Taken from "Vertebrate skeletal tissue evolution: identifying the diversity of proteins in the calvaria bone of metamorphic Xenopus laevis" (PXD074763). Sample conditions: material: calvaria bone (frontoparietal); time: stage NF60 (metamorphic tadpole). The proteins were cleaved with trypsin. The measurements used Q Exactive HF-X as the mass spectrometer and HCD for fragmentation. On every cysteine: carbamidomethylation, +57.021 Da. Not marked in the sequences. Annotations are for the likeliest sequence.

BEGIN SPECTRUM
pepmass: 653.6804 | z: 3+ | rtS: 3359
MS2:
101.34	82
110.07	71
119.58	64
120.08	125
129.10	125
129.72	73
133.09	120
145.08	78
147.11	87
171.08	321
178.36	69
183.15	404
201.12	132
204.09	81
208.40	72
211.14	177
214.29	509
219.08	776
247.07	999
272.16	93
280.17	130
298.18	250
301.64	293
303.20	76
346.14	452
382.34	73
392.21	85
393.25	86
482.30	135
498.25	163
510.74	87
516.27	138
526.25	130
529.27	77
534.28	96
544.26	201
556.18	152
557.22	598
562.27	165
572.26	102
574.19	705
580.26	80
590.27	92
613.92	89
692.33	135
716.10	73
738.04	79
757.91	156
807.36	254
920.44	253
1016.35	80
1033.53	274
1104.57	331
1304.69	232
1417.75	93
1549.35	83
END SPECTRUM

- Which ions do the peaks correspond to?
  y1+ +K at 147.11, y4+ +SSA at 392.21, y5+ +H at 529.27, y6+ +Y at 692.33, y7+ +D at 807.36, y8+ +I at 920.44, y9+ +L at 1033.53, y10+ +A at 1104.57, y12+ +SL at 1304.69, y14++ +PL at 757.91, b2+ +DM at 247.07, b3+ +V at 346.14, y1-H2O+ at 129.10, y2-NH3+ at 201.12, a2+ at 219.08, internal-PL-CO at 183.15, internal-PL at 211.14, internal-SLA at 272.16, internal-PLS-H2O at 280.17, internal-PLS at 298.18, internal-PLSLA at 482.30, immonium H at 110.07

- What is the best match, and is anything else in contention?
  DMVVPLSLALIDYHSSAK
Confidence in the match: high, 99%
Alternative assignments: -

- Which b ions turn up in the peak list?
  b2 and b3.

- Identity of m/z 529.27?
  m/z 529.27 is assigned as y5+, that is, the last 5 residues (HSSAK), charge 1+.